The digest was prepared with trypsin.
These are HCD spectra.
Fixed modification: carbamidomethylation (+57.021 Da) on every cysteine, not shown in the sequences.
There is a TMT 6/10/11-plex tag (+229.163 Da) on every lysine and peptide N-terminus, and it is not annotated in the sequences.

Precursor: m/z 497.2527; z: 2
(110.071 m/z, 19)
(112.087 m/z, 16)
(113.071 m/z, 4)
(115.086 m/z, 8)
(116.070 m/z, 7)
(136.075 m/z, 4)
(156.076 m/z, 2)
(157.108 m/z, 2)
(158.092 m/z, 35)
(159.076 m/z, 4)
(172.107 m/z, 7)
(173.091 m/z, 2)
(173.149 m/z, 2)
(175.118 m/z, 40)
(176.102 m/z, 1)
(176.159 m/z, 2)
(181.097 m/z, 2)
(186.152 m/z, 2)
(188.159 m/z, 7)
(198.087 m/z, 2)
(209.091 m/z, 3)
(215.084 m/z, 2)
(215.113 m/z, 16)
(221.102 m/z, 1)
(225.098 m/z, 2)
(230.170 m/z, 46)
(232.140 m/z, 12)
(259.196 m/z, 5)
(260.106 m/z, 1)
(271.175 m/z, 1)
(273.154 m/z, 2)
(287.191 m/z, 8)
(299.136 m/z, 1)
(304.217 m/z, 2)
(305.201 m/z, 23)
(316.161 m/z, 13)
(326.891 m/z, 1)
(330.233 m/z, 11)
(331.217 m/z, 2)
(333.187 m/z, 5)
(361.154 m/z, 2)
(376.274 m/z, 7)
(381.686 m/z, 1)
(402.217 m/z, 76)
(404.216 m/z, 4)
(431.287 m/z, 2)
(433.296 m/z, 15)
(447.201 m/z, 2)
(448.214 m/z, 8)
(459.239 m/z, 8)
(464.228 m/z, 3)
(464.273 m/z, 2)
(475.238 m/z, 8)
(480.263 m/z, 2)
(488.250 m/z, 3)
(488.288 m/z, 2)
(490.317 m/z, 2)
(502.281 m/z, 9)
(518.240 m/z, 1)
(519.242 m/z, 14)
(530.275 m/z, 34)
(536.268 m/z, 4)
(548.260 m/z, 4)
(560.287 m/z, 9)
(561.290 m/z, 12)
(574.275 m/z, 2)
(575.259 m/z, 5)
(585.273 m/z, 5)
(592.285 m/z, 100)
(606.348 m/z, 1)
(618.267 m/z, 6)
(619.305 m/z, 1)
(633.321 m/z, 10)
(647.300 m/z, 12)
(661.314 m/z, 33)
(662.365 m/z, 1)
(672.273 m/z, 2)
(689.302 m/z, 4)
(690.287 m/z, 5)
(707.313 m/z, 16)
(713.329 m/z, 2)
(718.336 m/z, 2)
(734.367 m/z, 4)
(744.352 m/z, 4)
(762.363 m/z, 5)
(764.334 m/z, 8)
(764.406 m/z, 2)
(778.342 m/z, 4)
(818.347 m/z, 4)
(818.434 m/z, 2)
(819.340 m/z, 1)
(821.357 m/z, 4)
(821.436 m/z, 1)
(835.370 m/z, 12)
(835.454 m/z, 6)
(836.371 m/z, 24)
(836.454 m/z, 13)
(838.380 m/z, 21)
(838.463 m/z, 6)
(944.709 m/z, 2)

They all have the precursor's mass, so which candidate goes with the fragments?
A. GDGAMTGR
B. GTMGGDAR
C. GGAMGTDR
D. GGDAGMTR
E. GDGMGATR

A, peptide GDGAMTGR. The counts of b and y ions that match are 12 for A, 4 for B, 4 for C, 7 for D and 8 for E.

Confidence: 99%
Annotated peaks:
  112.087 immonium R-NH3
  157.108 y1-H2O
  158.092 y1-NH3
  159.076 internal-TG
  175.118 y1
  215.113 y2-NH3
  230.170 whole tag
  232.140 y2
  259.196 a1
  260.106 internal-GAM
  287.191 b1
  316.161 y3-NH3
  333.187 y3
  361.154 internal-GAMT
  402.217 b2
  447.201 y4-NH3
  459.239 b3
  464.228 y4
  488.250 prec-H2O^2
  502.281 a4
  518.240 y5-NH3
  530.275 b4
  574.275 y6-H2O
  575.259 y6-NH3
  592.285 y6
  633.321 a5
  661.314 b5
  689.302 y7-H2O
  690.287 y7-NH3
  707.313 y7
  734.367 a6
  744.352 b6-H2O
  762.363 b6